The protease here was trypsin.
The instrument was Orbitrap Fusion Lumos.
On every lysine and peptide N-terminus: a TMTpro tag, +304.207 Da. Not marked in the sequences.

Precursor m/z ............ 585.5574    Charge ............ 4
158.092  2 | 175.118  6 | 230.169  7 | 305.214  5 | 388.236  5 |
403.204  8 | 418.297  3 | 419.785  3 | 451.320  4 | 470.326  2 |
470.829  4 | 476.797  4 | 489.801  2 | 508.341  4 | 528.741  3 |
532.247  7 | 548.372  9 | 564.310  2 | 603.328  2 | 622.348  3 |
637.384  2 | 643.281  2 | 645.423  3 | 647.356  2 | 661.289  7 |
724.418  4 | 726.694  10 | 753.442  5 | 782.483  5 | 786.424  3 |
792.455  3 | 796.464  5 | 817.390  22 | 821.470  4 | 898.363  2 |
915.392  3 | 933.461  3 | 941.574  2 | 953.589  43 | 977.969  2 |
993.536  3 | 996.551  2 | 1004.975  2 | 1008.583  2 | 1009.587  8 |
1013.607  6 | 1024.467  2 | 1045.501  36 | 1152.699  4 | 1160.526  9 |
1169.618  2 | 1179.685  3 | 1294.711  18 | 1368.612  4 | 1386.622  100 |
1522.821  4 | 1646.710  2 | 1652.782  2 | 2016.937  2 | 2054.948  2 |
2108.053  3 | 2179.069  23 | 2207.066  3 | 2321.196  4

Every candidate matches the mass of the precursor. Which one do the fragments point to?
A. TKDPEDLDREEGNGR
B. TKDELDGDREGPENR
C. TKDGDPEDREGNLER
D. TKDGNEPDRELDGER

TKDPEDLDREEGNGR, option A. The counts of b and y ions that match are 14 for A, 4 for B, 4 for C and 4 for D.

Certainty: very high, 99%
Explained peaks:
ion	m/z
y1-NH3	158.09
y1	175.12
intact tag	305.21
y4	403.20
b2++	419.79
y5	532.25
b10+++	603.33
y6-H2O	643.28
y6	661.29
y7	817.39
y8-NH3	915.39
b3	953.59
y9	1045.50
y10	1160.53
b5	1179.69
b6	1294.71
y12-H2O	1368.61
y12	1386.62
b8	1522.82